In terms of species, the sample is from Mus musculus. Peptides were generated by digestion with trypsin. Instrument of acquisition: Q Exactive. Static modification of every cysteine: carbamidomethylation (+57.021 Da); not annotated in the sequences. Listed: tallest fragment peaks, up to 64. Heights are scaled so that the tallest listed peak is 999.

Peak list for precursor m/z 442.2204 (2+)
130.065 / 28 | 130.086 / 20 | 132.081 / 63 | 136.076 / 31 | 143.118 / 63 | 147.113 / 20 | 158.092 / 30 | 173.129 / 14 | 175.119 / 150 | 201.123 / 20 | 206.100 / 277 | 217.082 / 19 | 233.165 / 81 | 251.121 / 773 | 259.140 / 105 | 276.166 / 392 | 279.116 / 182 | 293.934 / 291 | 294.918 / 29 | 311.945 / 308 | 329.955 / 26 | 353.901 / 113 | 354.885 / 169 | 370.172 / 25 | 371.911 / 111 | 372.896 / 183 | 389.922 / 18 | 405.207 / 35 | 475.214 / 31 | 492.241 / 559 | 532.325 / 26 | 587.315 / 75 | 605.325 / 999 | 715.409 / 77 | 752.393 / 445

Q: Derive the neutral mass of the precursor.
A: The expression (m/z − 1.00728) × 2 evaluates to 882.426 Da.

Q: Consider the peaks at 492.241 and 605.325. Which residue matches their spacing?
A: They sit 113.084 apart, and that matches leucine or isoleucine (L/I) (residue mass 113.084).

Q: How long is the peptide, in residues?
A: A total of 7 residues.

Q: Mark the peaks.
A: 175.119 -> y1+ +R, 276.166 -> y2+ +T, 405.207 -> y3+ +E, 492.241 -> y4+ +S, 605.325 -> y5+ +I, 752.393 -> y6+ +F, 279.116 -> b2+ +MF, 158.092 -> y1-NH3+, 259.140 -> y2-NH3+, 475.214 -> y4-NH3+, 587.315 -> y5-H2O+, 251.121 -> a2+, 173.129 -> internal-IS-CO, 201.123 -> internal-IS, 217.082 -> internal-SE

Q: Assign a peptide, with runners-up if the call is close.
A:
  MFISETR, probability 99%

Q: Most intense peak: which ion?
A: m/z 605.325 represents y5+, namely the last 5 residues (ISETR), charge 1+.